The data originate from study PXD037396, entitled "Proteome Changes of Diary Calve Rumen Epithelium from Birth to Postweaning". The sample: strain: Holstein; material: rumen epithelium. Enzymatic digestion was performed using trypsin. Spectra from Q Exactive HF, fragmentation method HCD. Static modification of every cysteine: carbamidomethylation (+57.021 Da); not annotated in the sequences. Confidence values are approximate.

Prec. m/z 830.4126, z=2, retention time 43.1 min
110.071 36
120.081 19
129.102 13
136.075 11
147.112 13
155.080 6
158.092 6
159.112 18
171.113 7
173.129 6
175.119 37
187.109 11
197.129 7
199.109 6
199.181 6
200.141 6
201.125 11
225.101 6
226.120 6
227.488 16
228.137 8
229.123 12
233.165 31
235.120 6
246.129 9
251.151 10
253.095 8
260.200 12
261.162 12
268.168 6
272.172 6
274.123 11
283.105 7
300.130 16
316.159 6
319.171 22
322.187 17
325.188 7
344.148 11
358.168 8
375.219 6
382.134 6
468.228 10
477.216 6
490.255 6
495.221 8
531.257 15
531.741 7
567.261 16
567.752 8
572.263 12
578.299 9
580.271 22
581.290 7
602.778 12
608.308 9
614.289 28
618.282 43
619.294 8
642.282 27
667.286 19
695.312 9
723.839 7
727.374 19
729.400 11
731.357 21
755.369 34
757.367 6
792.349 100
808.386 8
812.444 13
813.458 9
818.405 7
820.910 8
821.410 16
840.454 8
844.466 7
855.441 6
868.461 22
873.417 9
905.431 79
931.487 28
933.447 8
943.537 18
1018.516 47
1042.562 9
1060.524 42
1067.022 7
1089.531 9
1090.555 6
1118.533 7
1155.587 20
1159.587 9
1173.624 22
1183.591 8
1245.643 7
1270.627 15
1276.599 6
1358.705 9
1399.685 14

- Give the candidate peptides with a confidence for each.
  FIEDHLLPDEEFR
Confidence: 90%
Lower-ranked matches: none in contention

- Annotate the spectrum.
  [(175.12, "y1"), (322.19, "y2"), (580.27, "y4"), (695.31, "y5"), (792.35, "y6"), (905.43, "y7"), (1018.52, "y8"), (1155.59, "y9"), (578.30, "y9(2+)"), (1270.63, "y10"), (261.16, "b2"), (642.28, "b5"), (755.37, "b6"), (868.46, "b7"), (158.09, "y1-NH3"), (233.17, "a2"), (614.29, "a5"), (727.37, "a6"), (840.45, "a7"), (821.41, "parent-H2O(2+)"), (382.13, "internal EDH"), (495.22, "internal IEDH"), (110.07, "H immonium"), (120.08, "F immonium")]
Probably mixed in: SVNGQIESLISPDGSR, charge 2, m/z 829.92; its peaks: b2 187.11, y3 319.17, y6 618.28, y9 931.49, y10 1060.52